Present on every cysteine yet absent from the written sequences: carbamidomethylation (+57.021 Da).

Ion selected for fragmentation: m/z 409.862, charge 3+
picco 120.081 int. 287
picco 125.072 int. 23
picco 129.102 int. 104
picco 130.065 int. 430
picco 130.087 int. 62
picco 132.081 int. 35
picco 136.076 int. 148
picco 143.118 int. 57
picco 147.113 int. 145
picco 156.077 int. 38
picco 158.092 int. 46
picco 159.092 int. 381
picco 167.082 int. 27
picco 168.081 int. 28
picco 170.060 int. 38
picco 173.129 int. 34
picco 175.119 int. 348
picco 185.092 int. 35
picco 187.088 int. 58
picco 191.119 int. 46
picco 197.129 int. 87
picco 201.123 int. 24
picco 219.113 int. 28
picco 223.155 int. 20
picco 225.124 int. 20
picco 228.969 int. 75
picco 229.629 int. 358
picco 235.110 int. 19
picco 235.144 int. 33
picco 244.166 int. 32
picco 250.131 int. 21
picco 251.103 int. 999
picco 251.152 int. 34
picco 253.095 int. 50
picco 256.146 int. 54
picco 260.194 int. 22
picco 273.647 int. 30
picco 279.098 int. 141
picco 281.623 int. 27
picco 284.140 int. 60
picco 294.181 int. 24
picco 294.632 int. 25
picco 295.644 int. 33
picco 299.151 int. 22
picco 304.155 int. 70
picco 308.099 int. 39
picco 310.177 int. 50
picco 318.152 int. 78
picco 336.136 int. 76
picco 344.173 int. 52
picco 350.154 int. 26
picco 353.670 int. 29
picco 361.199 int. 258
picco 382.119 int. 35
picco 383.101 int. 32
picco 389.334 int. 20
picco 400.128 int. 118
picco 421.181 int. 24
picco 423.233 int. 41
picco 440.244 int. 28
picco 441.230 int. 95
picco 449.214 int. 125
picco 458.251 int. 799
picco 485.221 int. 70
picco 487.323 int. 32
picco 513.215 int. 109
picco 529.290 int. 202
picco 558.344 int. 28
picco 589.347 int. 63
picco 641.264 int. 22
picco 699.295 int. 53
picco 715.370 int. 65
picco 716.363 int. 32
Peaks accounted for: 158.092: y1-NH3, 159.092: imm W, 175.119: y1, 223.155: int(HL-CO), 229.629: y3²⁺, 251.152: int(HL), 253.095: int(DH), 256.146: int(PW-CO), 284.140: int(PW), 344.173: y2-NH3, 350.154: b5²⁺, 361.199: y2, 382.119: b3-H2O, 400.128: b3, 440.244: y3-H2O, 441.230: y3-NH3, 449.214: b4-CH4SO, 458.251: y3, 485.221: a4, 513.215: b4, 529.290: y4, 699.295: b5, 715.370: y5
Top candidate: M(+15.99)DHLWAPWR - near certain, 99%
Mods: oxidation on M1
Formula: C57H78N16O13S
Theoretical neutral mass: 1226.5655 Da
Intensity explained: 46%
Backbone bonds with an ion: 6 of 8
Precursor neutral mass: 1226.564 Da

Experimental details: Experimental condition: organism: Metallosphaera javensis; material: whole cells; treatment: none (host monoculture). Protein cleavage by trypsin. Mass spectrometer: Orbitrap Exploris 480. Fragmentation method: HCD.